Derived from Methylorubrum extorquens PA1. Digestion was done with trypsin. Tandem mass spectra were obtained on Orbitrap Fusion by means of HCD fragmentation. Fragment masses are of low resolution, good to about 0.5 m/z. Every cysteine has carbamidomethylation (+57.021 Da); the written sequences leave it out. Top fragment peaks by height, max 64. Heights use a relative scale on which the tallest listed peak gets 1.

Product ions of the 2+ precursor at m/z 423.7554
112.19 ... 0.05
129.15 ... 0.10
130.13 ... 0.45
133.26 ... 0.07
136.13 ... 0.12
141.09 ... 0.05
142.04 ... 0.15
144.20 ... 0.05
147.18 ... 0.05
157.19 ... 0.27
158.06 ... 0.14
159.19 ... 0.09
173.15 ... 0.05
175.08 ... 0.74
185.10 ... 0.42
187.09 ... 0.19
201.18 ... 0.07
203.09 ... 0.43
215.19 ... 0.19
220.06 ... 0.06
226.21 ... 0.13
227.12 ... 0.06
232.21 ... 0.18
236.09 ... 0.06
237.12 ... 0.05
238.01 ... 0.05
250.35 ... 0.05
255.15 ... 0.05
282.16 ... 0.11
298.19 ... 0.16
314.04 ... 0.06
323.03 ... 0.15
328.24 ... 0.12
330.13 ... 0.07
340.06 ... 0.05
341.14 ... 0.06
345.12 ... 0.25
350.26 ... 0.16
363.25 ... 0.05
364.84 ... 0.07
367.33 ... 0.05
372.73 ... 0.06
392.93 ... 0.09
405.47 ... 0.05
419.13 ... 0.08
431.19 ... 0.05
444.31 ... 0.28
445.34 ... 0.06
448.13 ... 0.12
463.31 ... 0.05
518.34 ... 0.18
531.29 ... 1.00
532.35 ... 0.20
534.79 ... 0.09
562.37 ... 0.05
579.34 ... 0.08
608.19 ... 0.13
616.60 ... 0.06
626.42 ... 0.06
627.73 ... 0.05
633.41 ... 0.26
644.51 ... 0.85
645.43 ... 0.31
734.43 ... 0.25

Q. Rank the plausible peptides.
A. TTLSVLGR
Confidence: confident

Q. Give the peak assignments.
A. 531.29 (y5); 644.51 (y6); 175.08 (y1 or a2); 203.09 (b2); 185.10 (b2-H2O); 645.43 (y6 M+1); 444.31 (y4); 157.19 (y1-H2O); 345.12 (y3); 532.35 (y5 M+1); 215.19 (y2-NH3); 232.21 (y2); 298.19 (b3-H2O); 445.34 (y4 M+1); 626.42 (y6-H2O)

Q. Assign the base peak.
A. The identity of the m/z 531.29 peak is y5: the last 5 residues (SVLGR), charge 1+.

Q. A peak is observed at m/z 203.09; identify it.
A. Identity of m/z 203.09: b2 - the first 2 residues (TT), charge 1+.

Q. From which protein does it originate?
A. Patatin-like phospholipase family protein (KEC54_22080, A0AAX3WDV5), residues 325 to 332; it is shared, with other genes numbering 1.